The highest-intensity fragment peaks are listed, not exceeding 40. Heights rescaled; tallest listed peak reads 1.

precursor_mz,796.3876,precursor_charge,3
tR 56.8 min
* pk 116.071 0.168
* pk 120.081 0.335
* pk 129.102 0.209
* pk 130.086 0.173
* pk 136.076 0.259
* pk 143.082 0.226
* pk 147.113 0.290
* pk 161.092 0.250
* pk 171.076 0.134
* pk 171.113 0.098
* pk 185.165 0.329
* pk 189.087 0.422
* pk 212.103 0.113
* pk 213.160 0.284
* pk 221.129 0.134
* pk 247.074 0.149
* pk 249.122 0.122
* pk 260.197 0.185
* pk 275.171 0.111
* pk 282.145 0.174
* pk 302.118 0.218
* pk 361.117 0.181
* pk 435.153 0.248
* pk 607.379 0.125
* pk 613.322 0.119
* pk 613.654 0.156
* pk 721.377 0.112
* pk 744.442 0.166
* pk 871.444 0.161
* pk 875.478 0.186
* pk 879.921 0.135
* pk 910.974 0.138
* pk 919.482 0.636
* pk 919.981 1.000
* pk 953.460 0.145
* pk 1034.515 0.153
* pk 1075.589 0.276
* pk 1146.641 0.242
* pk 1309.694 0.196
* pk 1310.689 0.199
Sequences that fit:
- STMDNPTTTQYASLMHSFILK picked at isotope +1 | high, 90%
Modified residues: none | Formula: C104H164N26O34S2 | Calculated mass: 2385.1345 Da | Bonds covered: 11 of 20 | Source protein: Dynein light chain roadblock-type 1 (DYNLRB1, Q9NP97) | Organism: Homo sapiens | Observed mass: 2386.141 Da (M+1 peak) | Stretches of unproven order: S1-T2, M3-D4, P6-Q10, S13-L14, S17-I19
Marked peaks:
* pk 116.071 0.168 "none"
* pk 120.081 0.335 "F immonium"
* pk 129.102 0.209 "y(1)-H2O"
* pk 130.086 0.173 "y(1)-NH3"
* pk 136.076 0.259 "Y immonium"
* pk 143.082 0.226 "none"
* pk 147.113 0.290 "y(1)"
* pk 161.092 0.250 "a(2)"
* pk 171.076 0.134 "b(2)-H2O"
* pk 171.113 0.098 "none"
* pk 185.165 0.329 "none"
* pk 189.087 0.422 "b(2)"
* pk 212.103 0.113 "int. NP"
* pk 213.160 0.284 "none"
* pk 221.129 0.134 "none"
* pk 247.074 0.149 "int. MD"
* pk 249.122 0.122 "none"
* pk 260.197 0.185 "y(2)"
* pk 275.171 0.111 "none"
* pk 282.145 0.174 "none"
* pk 302.118 0.218 "b(3)-H2O"
* pk 361.117 0.181 "int. MDN"
* pk 435.153 0.248 "b(4)"
* pk 607.379 0.125 "y(5)"
* pk 613.322 0.119 "none"
* pk 613.654 0.156 "none"
* pk 721.377 0.112 "none"
* pk 744.442 0.166 "y(6)"
* pk 871.444 0.161 "none"
* pk 875.478 0.186 "y(7)"
* pk 879.921 0.135 "none"
* pk 910.974 0.138 "y(16)-NH3(2+)"
* pk 919.482 0.636 "y(16)(2+)"
* pk 919.981 1.000 "y(16)(2+)+i"
* pk 953.460 0.145 "none"
* pk 1034.515 0.153 "none"
* pk 1075.589 0.276 "y(9)"
* pk 1146.641 0.242 "y(10)"
* pk 1309.694 0.196 "y(11)"
* pk 1310.689 0.199 "y(11)+i"

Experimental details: The sample was prepared from Homo sapiens. Digest: trypsin. These are HCD spectra.